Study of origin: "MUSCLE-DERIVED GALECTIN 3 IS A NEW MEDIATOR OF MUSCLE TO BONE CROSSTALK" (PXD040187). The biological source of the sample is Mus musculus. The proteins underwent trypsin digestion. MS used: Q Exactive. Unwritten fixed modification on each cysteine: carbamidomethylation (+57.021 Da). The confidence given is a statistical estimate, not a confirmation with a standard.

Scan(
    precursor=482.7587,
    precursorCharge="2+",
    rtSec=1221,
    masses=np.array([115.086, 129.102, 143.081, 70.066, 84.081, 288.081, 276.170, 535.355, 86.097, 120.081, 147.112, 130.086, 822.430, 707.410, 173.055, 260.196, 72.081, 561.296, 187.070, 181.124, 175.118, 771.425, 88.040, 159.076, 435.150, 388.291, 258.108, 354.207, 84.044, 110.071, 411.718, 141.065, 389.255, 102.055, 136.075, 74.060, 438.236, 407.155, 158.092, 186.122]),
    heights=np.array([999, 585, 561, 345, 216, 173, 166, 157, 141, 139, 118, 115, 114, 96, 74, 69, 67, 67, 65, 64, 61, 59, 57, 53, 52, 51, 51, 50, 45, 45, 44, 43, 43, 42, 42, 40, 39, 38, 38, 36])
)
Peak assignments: 147.11 y1 +K, 260.20 y2 +I, 388.29 y3 +K, 535.36 y4 +F, 707.41 y6 +GD, 354.21 y6^2, 822.43 y7 +D, 411.72 y7^2, 143.08 b2 +AA, 258.11 b3 +D, 129.10 y1-H2O, 130.09 y1-NH3, 438.24 y8-H2O^2, 115.09 a2, 159.08 int. AD-CO, 173.06 int. DG, 187.07 int. AD, 276.17 int. FK, 288.08 int. DGD, 389.26 int. FKI, 435.15 int. DGDF, 84.08 immonium K-NH3, 86.10 immonium L/I, 88.04 immonium D, 120.08 immonium F
What it could be:
1) AADGDFKIK (prob. 99%)
PTMs: none; Calculated mass: 963.5025 Da; Mass error: +0.3 ppm; Matched intensity: 80%; Backbone bonds with an ion: 6 of 8; From protein: Galectin-1 (Lgals1, P16045); Peptide ends: one end was not made by the enzyme; Order not shown by the fragments: G4-D5